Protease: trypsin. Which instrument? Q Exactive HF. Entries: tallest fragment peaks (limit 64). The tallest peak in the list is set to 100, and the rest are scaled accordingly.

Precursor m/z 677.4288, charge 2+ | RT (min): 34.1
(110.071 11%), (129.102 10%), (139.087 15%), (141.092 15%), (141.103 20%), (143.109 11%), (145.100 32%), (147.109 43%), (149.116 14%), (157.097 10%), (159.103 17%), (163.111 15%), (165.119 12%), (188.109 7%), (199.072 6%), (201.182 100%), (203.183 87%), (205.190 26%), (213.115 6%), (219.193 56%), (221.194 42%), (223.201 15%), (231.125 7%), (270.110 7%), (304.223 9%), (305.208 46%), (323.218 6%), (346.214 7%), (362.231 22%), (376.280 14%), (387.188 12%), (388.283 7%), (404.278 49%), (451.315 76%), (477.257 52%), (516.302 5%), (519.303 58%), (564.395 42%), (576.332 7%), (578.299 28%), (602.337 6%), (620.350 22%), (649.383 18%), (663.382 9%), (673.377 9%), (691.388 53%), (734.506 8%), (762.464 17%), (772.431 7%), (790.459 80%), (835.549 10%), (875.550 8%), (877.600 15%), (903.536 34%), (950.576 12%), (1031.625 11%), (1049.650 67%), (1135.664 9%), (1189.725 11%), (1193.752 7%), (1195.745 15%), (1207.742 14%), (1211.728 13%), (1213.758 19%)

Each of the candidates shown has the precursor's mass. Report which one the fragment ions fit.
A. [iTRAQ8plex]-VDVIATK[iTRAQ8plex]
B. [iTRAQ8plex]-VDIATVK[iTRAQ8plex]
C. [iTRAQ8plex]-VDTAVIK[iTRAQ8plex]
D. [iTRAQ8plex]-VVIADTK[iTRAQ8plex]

C
b and y ions that find a matching peak: 6 for A, 6 for B, 11 for C and 4 for D.

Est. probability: 0.98
Identified fragments: 305.208 intact tag; 376.280 a1; 387.188 internal DTAV; 404.278 b1; 451.315 y1; 519.303 b2; 564.395 y2; 602.337 b3-H2O; 620.350 b3; 673.377 b4-H2O; 691.388 b4; 734.506 y4; 762.464 a5; 790.459 b5; 835.549 y5; 875.550 a6; 903.536 b6; 950.576 y6